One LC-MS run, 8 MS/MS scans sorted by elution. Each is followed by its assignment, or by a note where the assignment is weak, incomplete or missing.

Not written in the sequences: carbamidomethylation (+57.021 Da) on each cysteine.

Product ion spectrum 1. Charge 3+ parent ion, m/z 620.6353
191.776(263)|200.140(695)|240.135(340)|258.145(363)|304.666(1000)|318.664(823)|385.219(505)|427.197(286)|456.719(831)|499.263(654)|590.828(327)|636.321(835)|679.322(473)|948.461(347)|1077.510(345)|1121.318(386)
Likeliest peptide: RLDNHFETTQNVEEK
Confidence: fairly confident, 90%
PTMs: none
Order not shown by the fragments: R1-D3, T8-K15
Assigned peaks: {"y8": 948.46, "y9": 1077.51, "b3": 385.22, "b4": 499.26, "b5": 636.32, "b5(2+)": 318.66, "b7(2+)": 456.72, "y2-H2O": 258.15}

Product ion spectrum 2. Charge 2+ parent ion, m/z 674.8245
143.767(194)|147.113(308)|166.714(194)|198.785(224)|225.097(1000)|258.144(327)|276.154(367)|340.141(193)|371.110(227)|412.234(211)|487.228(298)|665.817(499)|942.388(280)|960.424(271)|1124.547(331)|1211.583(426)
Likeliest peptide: HSYVDQETLEK
Confidence: confident, 99%
PTMs: none
Order not shown by the fragments: Y3-V4, D5-T8
Assigned peaks: {"y1": 147.11, "y2": 276.15, "y9": 1124.55, "y10": 1211.58, "b2": 225.10, "b4": 487.23, "b8": 960.42, "y2-H2O": 258.14, "b8-H2O": 942.39, "precursor-H2O(2+)": 665.82}

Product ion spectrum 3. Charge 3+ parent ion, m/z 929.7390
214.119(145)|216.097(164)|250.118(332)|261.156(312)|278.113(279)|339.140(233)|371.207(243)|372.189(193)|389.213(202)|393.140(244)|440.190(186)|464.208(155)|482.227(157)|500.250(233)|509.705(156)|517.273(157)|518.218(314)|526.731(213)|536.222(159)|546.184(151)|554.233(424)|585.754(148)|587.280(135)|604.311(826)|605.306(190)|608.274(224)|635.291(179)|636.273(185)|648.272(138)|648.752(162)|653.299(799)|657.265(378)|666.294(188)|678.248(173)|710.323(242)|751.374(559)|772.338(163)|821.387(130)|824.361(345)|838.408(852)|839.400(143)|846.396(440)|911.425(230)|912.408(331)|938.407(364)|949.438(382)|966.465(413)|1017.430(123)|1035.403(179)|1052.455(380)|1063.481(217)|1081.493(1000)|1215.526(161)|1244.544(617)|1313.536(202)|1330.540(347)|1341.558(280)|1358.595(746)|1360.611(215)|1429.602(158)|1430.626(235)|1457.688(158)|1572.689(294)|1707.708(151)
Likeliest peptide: NSHTNVGNNNYDVNYDQSFSQQNK
Confidence: confident, 99%
PTMs: none
Order not shown by the fragments: N1-H3, N23-K24
Assigned peaks: {"y2": 261.16, "y3": 389.21, "y4": 517.27, "y5": 604.31, "y6": 751.37, "y7": 838.41, "y8": 966.47, "y9": 1081.49, "y10": 1244.54, "y11": 1358.60, "y12": 1457.69, "y13": 1572.69, "b3": 339.14, "b4": 440.19, "b5": 554.23, "b6": 653.30, "b7": 710.32, "b8": 824.36, "b9": 938.41, "b10": 1052.46, "b10(2+)": 526.73, "b11": 1215.53, "b12": 1330.54, "b13": 1429.60, "b14(2+)": 772.34, "y3-H2O": 371.21, "y3-NH3": 372.19, "y4-NH3": 500.25, "y5-NH3": 587.28, "y7-NH3": 821.39, "y8-NH3": 949.44, "y9-H2O": 1063.48, "y11-NH3": 1341.56, "b5-H2O": 536.22, "b6-H2O": 635.29, "b6-NH3": 636.27, "b10-NH3(2+)": 518.22, "b12-NH3": 1313.54, "b12-NH3(2+)": 657.27, "int(NV)": 214.12, "int(TN)": 216.10, "int(NY-CO)": 250.12, "int(NY)": 278.11, "int(NYD)": 393.14}

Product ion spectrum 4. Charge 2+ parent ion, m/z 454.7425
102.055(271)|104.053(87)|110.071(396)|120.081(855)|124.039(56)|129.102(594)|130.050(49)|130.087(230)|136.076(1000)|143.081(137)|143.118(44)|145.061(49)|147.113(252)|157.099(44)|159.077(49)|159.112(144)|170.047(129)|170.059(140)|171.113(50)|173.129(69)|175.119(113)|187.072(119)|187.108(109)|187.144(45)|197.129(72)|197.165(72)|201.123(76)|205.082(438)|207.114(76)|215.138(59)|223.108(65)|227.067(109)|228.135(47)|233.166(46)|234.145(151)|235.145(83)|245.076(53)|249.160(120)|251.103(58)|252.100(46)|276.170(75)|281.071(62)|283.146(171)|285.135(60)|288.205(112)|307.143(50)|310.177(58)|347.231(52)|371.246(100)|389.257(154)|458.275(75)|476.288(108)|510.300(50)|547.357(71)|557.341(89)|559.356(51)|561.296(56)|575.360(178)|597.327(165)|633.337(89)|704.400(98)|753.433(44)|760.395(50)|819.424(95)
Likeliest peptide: KFISVEDA
Confidence: confident, 99%
PTMs: none
Order not shown by the fragments: K1-F2
Assigned peaks: {"y2": 205.08, "b2": 276.17, "b3": 389.26, "b4": 476.29, "b5": 575.36, "b6": 704.40, "b7": 819.42, "y2-H2O": 187.07, "b3-H2O": 371.25, "b4-H2O": 458.28, "b5-H2O": 557.34, "imm E": 102.06, "imm F": 120.08}

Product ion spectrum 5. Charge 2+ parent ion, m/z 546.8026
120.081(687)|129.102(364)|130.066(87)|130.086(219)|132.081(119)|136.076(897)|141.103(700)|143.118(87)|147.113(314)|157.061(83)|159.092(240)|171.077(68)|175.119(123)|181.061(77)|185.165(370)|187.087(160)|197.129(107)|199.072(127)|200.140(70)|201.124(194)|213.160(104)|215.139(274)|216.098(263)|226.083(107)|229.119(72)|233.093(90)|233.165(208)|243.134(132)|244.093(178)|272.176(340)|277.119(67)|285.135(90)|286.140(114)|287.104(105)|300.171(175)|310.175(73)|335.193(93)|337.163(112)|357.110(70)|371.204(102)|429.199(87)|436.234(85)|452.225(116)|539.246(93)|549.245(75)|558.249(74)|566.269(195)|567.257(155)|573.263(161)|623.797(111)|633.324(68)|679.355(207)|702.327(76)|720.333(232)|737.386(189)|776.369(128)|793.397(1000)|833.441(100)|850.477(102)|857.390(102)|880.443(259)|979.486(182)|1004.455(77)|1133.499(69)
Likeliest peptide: IVDIINDYK
Confidence: confident, 98%
PTMs: none
Order not shown by the fragments: I1-V2, D3-I5, N6-D7
Assigned peaks: {"y1": 147.11, "y2": 310.18, "y4": 539.25, "y7": 880.44, "b2": 213.16, "y1-H2O": 129.10, "y1-NH3": 130.09, "a2": 185.17, "imm Y": 136.08}
Probably mixed in: NEFIEFHFSDSHK [z=3] - b2 244.09, y3 371.20, y5 573.26, y6 720.33, y7 857.39, y8 1004.46, y9 1133.50

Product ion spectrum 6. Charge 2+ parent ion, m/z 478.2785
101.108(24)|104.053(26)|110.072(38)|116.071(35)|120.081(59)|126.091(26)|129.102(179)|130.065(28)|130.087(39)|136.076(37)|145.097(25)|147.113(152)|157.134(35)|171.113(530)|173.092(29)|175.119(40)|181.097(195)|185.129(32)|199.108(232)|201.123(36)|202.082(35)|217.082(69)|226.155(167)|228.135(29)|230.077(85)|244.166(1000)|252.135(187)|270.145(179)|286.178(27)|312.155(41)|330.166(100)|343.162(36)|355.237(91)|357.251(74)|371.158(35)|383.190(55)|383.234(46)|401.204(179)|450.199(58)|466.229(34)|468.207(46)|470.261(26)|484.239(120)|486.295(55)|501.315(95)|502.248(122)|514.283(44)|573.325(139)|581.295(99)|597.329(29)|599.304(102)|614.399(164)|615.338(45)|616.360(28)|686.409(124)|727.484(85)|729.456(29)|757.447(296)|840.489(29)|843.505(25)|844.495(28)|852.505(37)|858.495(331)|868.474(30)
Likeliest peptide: NLELIEPK
Confidence: leaning, 65%
Close rivals: NLELEIPK (doubtful, 20%); NLLEIEPK (doubtful, 10%)
Assigned peaks for the leading candidate: {"y1": 147.11, "y2": 244.17, "y4": 486.30, "b2": 228.14, "b4": 470.26, "y1-H2O": 129.10, "y1-NH3": 130.09, "y2-H2O": 226.16, "imm K": 101.11}

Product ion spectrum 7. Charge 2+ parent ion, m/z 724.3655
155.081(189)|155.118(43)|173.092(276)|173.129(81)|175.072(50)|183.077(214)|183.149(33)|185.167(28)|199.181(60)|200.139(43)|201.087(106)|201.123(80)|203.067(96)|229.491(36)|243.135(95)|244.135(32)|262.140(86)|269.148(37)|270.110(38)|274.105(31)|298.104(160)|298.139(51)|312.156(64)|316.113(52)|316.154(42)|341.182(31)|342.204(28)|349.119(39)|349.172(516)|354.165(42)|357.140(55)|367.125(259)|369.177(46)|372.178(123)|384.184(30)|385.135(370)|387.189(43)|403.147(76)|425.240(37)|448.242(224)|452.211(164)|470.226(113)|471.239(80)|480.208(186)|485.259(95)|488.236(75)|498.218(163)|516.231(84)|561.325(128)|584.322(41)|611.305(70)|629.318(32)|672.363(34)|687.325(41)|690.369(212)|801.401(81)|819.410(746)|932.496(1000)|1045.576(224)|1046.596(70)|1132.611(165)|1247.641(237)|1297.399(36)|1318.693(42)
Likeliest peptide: EADSLIEELVSDK
Confidence: confident, 99%
PTMs: none
Order not shown by the fragments: E1-A2, D12-K13
Assigned peaks: {"y2": 262.14, "y3": 349.17, "y4": 448.24, "y5": 561.33, "y6": 690.37, "y7": 819.41, "y8": 932.50, "y9": 1045.58, "y10": 1132.61, "y11": 1247.64, "b2": 201.09, "b3": 316.11, "b4": 403.15, "b5": 516.23, "b6": 629.32, "y6-H2O": 672.36, "y7-H2O": 801.40, "b2-H2O": 183.08, "b3-H2O": 298.10, "b4-H2O": 385.14, "b5-H2O": 498.22, "b6-H2O": 611.31, "a2": 173.09, "a5": 488.24, "int(SL-CO)": 173.13, "int(DS-CO)": 175.07, "int(SL)": 201.12, "int(DS)": 203.07, "int(IE)": 243.14, "int(ADS)": 274.11, "int(ELV)": 342.20, "int(IEE-H2O)": 354.17, "int(IEE)": 372.18, "int(ADSL)": 387.19, "int(LIEE)": 485.26}

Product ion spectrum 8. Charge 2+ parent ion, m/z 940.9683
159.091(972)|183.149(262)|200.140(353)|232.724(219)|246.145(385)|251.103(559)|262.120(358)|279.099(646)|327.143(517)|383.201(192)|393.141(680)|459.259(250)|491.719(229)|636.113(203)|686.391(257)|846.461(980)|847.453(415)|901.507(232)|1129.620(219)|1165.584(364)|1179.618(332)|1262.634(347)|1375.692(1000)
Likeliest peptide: DYNLPLGDFPPVQFMK
Confidence: fairly confident, 90%
PTMs: none
Order not shown by the fragments: D1-Y2, P5-L6, G7-F9, P10-K16
Assigned peaks: {"y7": 846.46, "y10": 1165.58, "y12": 1375.69, "b2": 279.10, "b3": 393.14, "a2": 251.10}

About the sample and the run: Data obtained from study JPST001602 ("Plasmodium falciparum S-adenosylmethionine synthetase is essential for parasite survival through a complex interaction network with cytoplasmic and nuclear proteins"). Recorded for this sample: organism: Plasmodium falciparum; strain: NF54; extract: streptavidin pull-down of biotinylated proteins; method: nanoLC-MS/MS Orbitrap Exploris 480 DDA positive mode. Digest: trypsin. The method of fragmentation was HCD.